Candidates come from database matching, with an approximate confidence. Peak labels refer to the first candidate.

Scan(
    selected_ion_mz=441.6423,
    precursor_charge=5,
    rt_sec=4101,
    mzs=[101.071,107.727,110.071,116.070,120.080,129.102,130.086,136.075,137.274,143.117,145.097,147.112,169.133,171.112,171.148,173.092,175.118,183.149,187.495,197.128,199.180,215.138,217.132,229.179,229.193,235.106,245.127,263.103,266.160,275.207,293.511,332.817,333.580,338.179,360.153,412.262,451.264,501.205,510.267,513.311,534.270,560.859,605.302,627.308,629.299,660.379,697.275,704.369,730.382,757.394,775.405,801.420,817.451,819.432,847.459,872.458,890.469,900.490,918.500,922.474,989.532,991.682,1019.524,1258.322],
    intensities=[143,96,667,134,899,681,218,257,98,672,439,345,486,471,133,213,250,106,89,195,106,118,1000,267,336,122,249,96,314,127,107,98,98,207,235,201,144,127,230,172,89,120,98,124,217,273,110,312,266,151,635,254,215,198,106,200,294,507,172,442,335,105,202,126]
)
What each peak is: y1 +K at 147.112; y2 +K at 275.207; y3 +H at 412.262; y4 +T at 513.311; y5 +F at 660.379; y6 +D at 775.405; y7 +F at 922.474; y8 +P at 1019.524; y8^2 at 510.267; b2 +VA at 171.112; b6 at 704.369; b7 +I at 817.451; b8 +T at 918.500; b9 +A at 989.532; y1-H2O at 129.102; y1-NH3 at 130.086; y6-H2O at 757.394; b8-H2O at 900.490; a2 at 143.117; TA-CO internal at 145.097; PV-CO internal at 169.133; TA internal at 173.092; PV internal at 197.128; TI internal at 215.138; PF-CO internal at 217.132; FD-CO internal at 235.106; PF internal at 245.127; FD internal at 263.103; HK internal at 266.160; PFD internal at 360.153; DFTH internal at 501.205; FRET internal at 534.270; H immonium at 110.071; F immonium at 120.080
Sequence: VAFRETITAPVPFDFTHKK - secure
Mods: none
Calculated mass: 2203.1790 Da
Error: -1.7 ppm
Cleavages seen: 13 of 18
Source protein: Elongation factor G, mitochondrial (GFM1, Q96RP9)
Location: 523-541
Taxon: Homo sapiens

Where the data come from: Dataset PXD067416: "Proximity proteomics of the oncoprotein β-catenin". Derived from Homo sapiens. Sample details: strain: HEK293T; material: cells, streptavidin pull-down of biotinylated proteins; treatment: biotin; dose: 500 µM biotin; time: 3 h biotin labelling; medium: DMEM with 10% fetal bovine serum. For digestion, trypsin was used. Spectra from LTQ Orbitrap Velos, fragmentation method HCD.